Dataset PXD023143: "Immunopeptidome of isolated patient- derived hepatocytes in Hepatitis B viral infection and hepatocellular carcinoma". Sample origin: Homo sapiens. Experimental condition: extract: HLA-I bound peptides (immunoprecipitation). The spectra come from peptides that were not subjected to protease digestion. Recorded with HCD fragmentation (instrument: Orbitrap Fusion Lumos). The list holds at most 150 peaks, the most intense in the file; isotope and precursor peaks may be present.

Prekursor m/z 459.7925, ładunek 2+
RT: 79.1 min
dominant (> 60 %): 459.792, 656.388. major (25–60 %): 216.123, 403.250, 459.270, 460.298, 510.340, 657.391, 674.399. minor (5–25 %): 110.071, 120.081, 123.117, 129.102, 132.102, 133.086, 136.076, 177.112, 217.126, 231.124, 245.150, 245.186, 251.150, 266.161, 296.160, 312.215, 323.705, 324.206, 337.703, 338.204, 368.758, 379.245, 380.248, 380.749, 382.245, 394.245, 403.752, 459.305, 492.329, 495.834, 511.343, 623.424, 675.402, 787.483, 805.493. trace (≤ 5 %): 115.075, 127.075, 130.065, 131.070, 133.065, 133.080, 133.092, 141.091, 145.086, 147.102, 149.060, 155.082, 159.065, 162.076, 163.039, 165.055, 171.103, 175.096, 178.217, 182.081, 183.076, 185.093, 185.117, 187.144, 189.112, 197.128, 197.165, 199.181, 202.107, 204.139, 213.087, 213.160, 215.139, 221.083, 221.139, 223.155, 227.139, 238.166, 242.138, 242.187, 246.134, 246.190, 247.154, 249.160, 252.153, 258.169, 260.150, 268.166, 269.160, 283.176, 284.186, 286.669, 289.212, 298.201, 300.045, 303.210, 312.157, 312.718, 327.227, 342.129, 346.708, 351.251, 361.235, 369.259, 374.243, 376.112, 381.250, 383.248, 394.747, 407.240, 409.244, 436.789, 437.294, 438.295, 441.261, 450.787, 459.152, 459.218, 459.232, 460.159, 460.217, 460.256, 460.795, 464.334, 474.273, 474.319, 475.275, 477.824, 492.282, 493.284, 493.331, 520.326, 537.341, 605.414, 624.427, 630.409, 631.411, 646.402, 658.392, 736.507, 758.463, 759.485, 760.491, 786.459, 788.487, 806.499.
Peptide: [Gln->pyro-Glu]-QALLKHLL
Match confidence: leaning
Other candidates: [Gln->pyro-Glu]-QAIIKHLL - doubtful
The sequence fits with Ile and with Leu.
Neutral mass: 917.570 Da
Fragment matches for the first candidate: 656.388 = b6-H2O, 459.792 = precursor²⁺, 657.391 = b6-H2O isotope, 674.399 = b6, 510.340 = y4, 382.245 = y3, 337.703 = b6²⁺, 245.186 = y2, 623.424 = y5, 787.483 = b7, 132.102 = y1, 675.402 = b6 isotope, 394.245 = b7²⁺, 312.215 = y5²⁺, 492.329 = y4-H2O, 251.150 = int(HL), 379.245 = int(LKH), 511.343 = y4 isotope, 338.204 = b6²⁺ isotope, 368.758 = y6²⁺, 296.160 = b3, 110.071 = H immonium, 266.161 = int(KH), 788.487 = b7 isotope, 381.250 = a4, 624.427 = y5 isotope, 409.244 = b4, 369.259 = y6²⁺ isotope, 312.718 = y5²⁺ isotope, 155.082 = a2, 183.076 = b2, 394.747 = b7²⁺ isotope, 759.485 = a7, 268.166 = a3, 646.402 = a6, 537.341 = b5, 223.155 = int(HL-CO), 242.187 = int(LK), 493.331 = y4-H2O isotope, 736.507 = y6, 658.392 = b6-H2O 2nd isotope, 383.248 = y3 isotope, 760.491 = a7 isotope, 450.787 = precursor-H2O²⁺, 238.166 = int(KH-CO), 252.153 = int(HL) isotope, 246.190 = y2 isotope